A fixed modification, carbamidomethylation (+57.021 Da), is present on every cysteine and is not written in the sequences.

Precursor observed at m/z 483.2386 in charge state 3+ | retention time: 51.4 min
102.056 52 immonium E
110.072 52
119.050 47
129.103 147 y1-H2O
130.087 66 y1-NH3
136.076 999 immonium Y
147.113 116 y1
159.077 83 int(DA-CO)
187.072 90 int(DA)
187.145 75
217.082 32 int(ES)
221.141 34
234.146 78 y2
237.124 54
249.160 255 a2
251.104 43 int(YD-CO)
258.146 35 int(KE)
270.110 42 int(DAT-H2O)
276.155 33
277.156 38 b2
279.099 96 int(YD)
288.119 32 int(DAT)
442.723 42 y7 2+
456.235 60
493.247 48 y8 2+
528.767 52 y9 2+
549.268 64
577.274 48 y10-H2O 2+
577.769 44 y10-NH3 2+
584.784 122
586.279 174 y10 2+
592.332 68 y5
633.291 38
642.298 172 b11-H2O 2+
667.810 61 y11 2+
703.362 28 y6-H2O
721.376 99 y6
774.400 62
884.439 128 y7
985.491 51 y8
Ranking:
1. LYDATYETKESK [confident, 99%]
Matched intensity: 83% | Cleavages seen: 9 of 11 | Order taken from the database: T8-E10

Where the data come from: The biological source of the sample is Homo sapiens. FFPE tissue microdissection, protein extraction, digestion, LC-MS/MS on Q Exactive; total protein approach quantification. Experimental condition: material: colorectal tissue, microdissected cells (FFPE); clinical group: adenoma. Fragmentation | HCD.